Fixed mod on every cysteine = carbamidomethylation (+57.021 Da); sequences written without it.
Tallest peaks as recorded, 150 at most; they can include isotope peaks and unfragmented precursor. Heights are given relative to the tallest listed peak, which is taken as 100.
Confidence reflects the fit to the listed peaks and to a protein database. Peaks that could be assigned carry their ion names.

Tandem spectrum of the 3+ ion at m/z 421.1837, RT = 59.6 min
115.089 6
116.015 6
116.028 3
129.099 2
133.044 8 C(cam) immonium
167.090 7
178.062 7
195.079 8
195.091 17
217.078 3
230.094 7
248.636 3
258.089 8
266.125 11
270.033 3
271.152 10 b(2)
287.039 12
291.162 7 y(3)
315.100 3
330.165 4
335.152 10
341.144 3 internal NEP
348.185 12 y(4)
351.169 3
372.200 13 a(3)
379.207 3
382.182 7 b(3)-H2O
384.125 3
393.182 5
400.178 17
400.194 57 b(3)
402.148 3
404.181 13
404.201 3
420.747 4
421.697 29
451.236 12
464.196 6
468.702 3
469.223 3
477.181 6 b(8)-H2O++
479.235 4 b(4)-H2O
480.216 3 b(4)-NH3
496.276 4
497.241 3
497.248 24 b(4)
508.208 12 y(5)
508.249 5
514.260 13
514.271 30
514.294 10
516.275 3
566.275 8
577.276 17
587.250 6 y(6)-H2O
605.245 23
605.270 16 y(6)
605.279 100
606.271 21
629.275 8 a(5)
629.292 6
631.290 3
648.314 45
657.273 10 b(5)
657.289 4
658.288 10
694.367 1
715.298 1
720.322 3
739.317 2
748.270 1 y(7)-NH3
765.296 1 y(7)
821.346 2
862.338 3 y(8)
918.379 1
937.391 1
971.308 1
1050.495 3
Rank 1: RNEPCPCGSGK
Certainty: 0.99
Molecular formula: C48H80N18O18S2; Theoretical neutral mass: 1260.5339 Da; Precursor mass error: -3.7 ppm; Intensity explained: 28%; Bond coverage: 7 of 10; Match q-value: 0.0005; Protein match: Protein translocase subunit SecA (secA, Q9ZL57); Location: 837-847; Taxon: Helicobacter pylori; Neutral mass: 1260.529 Da

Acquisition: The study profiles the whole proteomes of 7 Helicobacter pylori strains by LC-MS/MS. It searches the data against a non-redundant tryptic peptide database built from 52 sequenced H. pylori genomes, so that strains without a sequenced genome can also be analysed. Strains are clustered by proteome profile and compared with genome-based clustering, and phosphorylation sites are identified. Sample conditions: organism: Helicobacter pylori. Cleavage enzyme: trypsin.